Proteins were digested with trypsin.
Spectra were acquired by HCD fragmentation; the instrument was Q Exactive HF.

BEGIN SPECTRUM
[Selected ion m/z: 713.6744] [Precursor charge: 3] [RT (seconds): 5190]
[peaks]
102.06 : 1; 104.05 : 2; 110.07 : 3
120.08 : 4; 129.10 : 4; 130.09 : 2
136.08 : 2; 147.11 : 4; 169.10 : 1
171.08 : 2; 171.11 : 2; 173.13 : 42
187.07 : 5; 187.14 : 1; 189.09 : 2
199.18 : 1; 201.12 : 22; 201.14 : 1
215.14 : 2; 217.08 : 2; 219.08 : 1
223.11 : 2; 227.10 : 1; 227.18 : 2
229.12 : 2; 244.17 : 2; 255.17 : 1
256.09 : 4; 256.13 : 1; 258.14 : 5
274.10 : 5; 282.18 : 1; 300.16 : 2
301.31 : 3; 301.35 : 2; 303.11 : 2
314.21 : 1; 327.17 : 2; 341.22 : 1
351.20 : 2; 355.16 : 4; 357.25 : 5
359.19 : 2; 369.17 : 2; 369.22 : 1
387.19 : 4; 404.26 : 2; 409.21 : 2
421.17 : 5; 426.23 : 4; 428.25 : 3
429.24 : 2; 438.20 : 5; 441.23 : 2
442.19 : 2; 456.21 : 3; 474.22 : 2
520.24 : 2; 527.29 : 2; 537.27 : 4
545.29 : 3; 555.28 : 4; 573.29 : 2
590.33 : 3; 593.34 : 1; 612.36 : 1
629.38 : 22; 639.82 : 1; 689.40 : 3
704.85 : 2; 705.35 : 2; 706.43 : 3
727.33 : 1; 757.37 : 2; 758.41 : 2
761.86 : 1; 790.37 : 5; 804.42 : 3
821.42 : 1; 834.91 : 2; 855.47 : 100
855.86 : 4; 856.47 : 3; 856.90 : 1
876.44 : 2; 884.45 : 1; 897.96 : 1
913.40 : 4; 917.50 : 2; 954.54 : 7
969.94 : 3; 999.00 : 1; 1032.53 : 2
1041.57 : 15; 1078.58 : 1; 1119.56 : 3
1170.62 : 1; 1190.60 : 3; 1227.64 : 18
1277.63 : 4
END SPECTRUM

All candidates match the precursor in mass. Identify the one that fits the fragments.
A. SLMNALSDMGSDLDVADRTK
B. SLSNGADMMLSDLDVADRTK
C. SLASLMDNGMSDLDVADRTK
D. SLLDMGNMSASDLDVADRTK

SLLDMGNMSASDLDVADRTK (D).

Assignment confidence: near certain, 99%
Fragment matches:
ion	m/z
y1	147.11
y3	404.26
y5	590.33
y6	689.40
y7	804.42
y8	917.50
y9	1032.53
y10	1119.56
y11	1190.60
y12	1277.63
y13(2+)	704.85
y14(2+)	761.86
y15(2+)	790.37
y17(2+)	913.40
y18(2+)	969.94
b2	201.12
b3	314.21
b4	429.24
y1-H2O	129.10
y1-NH3	130.09
a2	173.13
internal ASD-H2O	256.09
internal ASD	274.10
internal MGN	303.11
internal ASDL	387.19
M immonium	104.05
y13(2+) iso1	705.35